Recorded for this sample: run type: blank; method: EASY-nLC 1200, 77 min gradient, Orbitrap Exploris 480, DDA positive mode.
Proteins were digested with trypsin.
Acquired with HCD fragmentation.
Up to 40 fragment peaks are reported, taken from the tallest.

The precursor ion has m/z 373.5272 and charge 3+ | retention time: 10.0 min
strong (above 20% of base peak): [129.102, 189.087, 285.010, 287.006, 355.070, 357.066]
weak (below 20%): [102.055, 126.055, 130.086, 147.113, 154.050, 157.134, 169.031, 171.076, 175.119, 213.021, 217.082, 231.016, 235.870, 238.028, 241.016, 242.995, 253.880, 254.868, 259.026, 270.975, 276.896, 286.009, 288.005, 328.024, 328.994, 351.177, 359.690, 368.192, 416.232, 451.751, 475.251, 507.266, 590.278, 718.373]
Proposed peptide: SEALKDAQEK
Confidence in the match: 99%
Mods: none | Elemental formula: C46H79N13O19 | Theoretical neutral mass: 1117.5615 Da | Precursor error: -1.6 ppm | Matched intensity: 31% | Bonds covered: 6 of 9 | Neutral mass: 1117.560 Da | Termini: one end was not made by the enzyme | Order not shown by the fragments: S1-E2, A7-E9
Ion assignments: {"102.06": "imm E", "129.10": "y1-H2O", "130.09": "y1-NH3", "147.11": "y1", "189.09": "a2", "217.08": "b2", "351.18": "y6-NH3^2", "359.69": "y6^2", "416.23": "y7^2", "451.75": "y8^2", "475.25": "y4", "507.27": "y9-H2O^2", "590.28": "y5", "718.37": "y6"}